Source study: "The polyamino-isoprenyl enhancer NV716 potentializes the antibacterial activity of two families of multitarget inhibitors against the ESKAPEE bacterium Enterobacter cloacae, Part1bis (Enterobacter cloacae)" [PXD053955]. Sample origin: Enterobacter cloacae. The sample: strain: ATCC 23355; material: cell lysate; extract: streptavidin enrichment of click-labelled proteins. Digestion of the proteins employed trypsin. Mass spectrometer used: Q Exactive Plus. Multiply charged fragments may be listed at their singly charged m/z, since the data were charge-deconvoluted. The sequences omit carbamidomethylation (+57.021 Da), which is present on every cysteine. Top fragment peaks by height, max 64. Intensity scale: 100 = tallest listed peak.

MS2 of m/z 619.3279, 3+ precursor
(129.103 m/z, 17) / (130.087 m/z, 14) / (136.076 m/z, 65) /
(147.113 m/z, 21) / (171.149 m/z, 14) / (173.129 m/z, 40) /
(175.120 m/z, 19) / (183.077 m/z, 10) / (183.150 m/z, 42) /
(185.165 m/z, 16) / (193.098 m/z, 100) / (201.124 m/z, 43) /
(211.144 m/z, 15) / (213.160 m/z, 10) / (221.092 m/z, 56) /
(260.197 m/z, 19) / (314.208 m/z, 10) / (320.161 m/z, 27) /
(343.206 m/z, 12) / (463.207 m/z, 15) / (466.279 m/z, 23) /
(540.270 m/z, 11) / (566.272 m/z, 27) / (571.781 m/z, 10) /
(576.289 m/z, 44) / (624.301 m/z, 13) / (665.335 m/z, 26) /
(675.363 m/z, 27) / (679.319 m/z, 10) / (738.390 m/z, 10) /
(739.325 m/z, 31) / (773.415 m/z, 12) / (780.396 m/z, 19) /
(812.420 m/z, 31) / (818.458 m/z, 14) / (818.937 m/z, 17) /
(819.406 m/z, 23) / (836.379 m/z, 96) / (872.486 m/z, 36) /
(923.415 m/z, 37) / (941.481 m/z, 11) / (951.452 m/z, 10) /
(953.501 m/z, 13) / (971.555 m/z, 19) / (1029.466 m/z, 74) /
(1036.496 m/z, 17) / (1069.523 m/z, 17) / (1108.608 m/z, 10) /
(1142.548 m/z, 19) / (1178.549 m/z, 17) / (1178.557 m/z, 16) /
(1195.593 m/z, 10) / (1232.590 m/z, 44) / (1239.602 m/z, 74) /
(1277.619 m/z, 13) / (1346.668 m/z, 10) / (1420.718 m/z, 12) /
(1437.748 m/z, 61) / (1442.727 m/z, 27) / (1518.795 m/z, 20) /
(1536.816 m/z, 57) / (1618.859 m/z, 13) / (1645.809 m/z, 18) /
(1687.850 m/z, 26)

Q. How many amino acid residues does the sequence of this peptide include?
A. Residues: 17.

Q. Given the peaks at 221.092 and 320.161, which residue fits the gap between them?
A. Between the peaks lies a gap of 99.069, matching valine (V), for which the residue mass is 99.068.

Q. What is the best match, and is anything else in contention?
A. GYVVTNNHVVDNANVIK
Match probability: 99%
Runners-up: none close

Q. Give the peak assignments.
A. y1 (147.113) | y2 (260.197) | y7 (773.415) | y8 (872.486) | y9 (971.555) | y10 (1108.608) | y13 (1437.748) | y14 (1536.816) | b2 (221.092) | b3 (320.161) | y1-H2O (129.103) | y1-NH3 (130.087) | y13-NH3 (1420.718) | y14-H2O (1518.795) | y15-NH3 (1618.859) | a2 (193.098) | imm Y (136.076)

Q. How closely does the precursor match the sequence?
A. That is an error of +1.6 ppm, since the calculated m/z is 619.3269.

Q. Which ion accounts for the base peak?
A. The ion observed at m/z 193.098 is a2. It represents the first 2 residues (GY), charge 1+, minus CO.

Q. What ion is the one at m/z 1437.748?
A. The peak at m/z 1437.748 is y13: the last 13 residues (TNNHVVDNANVIK), charge 1+.

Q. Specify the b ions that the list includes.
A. b2 and b3.